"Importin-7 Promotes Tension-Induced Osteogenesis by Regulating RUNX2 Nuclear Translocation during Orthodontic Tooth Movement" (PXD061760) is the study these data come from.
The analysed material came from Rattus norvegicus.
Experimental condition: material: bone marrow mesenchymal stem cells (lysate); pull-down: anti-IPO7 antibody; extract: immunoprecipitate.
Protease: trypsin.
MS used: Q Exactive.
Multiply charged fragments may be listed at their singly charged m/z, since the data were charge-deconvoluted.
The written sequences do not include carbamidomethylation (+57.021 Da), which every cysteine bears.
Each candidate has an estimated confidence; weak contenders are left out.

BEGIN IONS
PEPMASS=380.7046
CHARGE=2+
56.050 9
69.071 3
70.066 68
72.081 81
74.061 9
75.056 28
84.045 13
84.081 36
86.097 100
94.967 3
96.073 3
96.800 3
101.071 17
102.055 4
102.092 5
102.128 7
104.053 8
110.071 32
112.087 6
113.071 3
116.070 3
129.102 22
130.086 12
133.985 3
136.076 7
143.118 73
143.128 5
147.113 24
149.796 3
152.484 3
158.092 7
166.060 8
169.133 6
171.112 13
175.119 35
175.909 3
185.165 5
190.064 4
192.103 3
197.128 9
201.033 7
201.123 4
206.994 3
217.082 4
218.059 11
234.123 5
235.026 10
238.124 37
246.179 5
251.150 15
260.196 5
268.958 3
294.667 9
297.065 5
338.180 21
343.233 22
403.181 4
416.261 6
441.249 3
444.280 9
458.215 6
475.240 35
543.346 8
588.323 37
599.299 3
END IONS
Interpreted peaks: y1 = 147.113, y2 = 246.179, y3 = 343.233, y4 = 444.280, y5 = 543.346, b2 = 218.059, y1-H2O = 129.102, y1-NH3 = 130.086, a2 = 190.064, Imm-P = 70.066, Imm-V = 72.081, Imm-T = 74.061, Imm-K-NH3 = 84.081
ID: GCVTPVK 99%
Monoisotopic mass: 759.3949 Da
Precursor error: -0.3 ppm
Bond coverage: 5 of 6
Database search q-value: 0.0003
From protein: Procathepsin L (Ctsl, P07154)
Location: 124-130
Taxon: Rattus norvegicus